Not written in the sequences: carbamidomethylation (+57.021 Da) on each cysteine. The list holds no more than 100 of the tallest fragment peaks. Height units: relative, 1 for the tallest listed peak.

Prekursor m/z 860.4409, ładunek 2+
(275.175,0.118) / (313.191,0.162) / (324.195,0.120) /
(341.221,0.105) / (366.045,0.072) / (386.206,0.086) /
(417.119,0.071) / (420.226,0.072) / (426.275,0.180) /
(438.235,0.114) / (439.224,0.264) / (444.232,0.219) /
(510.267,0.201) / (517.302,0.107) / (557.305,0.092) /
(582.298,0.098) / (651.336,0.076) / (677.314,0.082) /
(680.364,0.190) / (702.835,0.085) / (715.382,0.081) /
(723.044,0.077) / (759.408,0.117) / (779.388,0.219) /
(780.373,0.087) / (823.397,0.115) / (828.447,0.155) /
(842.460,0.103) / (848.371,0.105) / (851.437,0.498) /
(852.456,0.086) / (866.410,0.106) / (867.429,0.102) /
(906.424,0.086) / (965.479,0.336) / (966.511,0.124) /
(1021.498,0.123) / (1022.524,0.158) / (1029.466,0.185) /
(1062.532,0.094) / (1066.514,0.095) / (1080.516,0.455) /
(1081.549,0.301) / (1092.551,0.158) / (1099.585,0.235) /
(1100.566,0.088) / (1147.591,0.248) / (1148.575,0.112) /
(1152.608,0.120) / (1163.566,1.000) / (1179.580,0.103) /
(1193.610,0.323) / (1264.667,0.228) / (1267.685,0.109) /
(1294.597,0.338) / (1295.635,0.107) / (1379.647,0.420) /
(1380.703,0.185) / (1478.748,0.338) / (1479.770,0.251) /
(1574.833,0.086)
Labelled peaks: 275.175 = y2 +QK | 517.302 = y4 +LE | 680.364 = y5 +Y | 965.479 = y8 +GEV | 1080.516 = y9 +D | 1193.610 = y10 +L | 1264.667 = y11 +A | 1379.647 = y12 +D | 1478.748 = y13 +V | 341.221 = b3 +QLV | 386.206 = y3-H2O | 1062.532 = y9-H2O | 1574.833 = y14-NH3 | 324.195 = b3-NH3 | 438.235 = b4-H2O | 439.224 = b4-NH3 | 510.267 = b5-NH3 | 1022.524 = b10-H2O | 851.437 = p-H2O^2
Best match: QLVDALDGEVYLEQK 0.99
Modifications: none
Calculated mass: 1718.8727 Da
Bonds covered: 9 of 14
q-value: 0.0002
Observed mass: 1718.867 Da
Stretches of unproven order: Q1-L2, G8-V10, L12-E13, Q14-K15

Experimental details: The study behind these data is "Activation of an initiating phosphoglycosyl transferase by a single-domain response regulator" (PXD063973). The analysed material came from Myxococcus xanthus DK 1622. Cells grown exponentially in 1% CTT broth; whole-cell SLS lysis, trypsin digest and DIA, or biotin labelling, streptavidin pull-down and on-bead digest with DDA; nanoLC C18, Orbitrap Exploris 480, HCD. Enzymatic digestion was performed using trypsin. Acquisition: HCD on Orbitrap Exploris 480.